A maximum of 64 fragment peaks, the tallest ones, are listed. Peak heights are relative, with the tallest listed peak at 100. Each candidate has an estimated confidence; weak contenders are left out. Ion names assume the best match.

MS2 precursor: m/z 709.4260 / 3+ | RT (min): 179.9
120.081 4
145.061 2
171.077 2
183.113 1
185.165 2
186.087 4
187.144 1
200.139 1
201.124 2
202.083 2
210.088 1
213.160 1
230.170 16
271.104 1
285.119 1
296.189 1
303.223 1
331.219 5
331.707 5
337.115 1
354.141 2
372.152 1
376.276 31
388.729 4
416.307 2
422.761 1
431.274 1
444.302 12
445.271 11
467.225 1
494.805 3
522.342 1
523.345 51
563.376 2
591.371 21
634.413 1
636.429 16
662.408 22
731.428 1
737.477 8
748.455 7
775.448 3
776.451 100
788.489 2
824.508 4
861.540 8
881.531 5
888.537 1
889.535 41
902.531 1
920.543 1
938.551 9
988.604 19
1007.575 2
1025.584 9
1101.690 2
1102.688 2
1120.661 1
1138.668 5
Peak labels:
- y1 +K(+229.16), 376.28
- y2 +F, 523.35
- y3 +L, 636.43
- y4 +T, 737.48
- y5 +S, 824.51
- y6 +G, 881.53
- y7 +G, 938.55
- y8 +S, 1025.58
- y9 +L, 1138.67
- b1 +(+229.16)-T, 331.22
- b2 +L, 444.30
- b3 +F, 591.37
- b4 +A, 662.41
- b5 +N, 776.45
- b6 +I, 889.54
- b7 +V, 988.60
- b8 +L, 1101.69
- y7-H2O, 920.54
- y8-H2O, 1007.58
- y9-H2O, 1120.66
- a1, 303.22
- a2, 416.31
- a3, 563.38
- a4, 634.41
- a5, 748.46
- a6, 861.54
- int SG, 145.06
- int LS-H2O, 183.11
- int IV-CO, 185.17
- int AN, 186.09
- int LS, 201.12
- int SGG, 202.08
- int IV, 213.16
- immonium F, 120.08
- intact tag, 230.17
- b8 iso1, 1102.69
Candidates, best first:
1. (+229.16)-TLFANIVLSGGSTLFK(+229.16) | 0.99
Elemental formula: C94[13C]8H166N20[15N]2O26
Mass error: +0.4 ppm
Intensity explained: 90%
Precursor neutral mass: 2125.256 Da
Order not shown by the fragments: none

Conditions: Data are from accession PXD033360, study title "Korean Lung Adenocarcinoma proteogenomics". The sample was sourced from Homo sapiens. Enzyme used for proteolysis: trypsin. MS instrument: Q Exactive | fragmentation: HCD.